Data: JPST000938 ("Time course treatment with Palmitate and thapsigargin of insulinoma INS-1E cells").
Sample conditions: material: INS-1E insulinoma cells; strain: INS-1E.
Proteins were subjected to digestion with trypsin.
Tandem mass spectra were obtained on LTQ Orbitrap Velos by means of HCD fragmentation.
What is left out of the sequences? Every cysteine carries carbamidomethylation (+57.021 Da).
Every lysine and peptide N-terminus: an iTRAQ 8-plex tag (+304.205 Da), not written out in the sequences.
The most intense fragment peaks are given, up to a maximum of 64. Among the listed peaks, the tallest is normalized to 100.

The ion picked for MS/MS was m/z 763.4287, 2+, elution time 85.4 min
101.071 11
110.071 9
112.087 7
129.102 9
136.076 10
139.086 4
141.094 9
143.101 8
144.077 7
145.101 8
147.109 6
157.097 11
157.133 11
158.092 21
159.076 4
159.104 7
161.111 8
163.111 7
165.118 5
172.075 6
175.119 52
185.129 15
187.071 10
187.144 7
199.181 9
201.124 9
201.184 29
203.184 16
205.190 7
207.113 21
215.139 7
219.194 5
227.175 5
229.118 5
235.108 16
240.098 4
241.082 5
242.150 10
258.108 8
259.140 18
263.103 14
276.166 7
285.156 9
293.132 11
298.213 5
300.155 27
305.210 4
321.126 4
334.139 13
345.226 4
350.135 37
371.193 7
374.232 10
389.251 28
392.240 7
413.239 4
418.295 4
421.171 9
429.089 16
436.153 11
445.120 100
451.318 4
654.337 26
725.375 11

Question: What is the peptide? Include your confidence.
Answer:
#1 SFDALLADLTR	99%

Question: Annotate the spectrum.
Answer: 175.119 [y1], 276.166 [y2], 389.251 [y3], 392.240 [b1], 654.337 [b3], 725.375 [b4], 158.092 [y1-NH3], 259.140 [y2-NH3], 298.213 [int(ALL)], 300.155 [int(DAL)], 334.139 [int(FDA)], 413.239 [int(DALL)], 112.087 [imm. R-NH3], 305.210 [cleaved tag]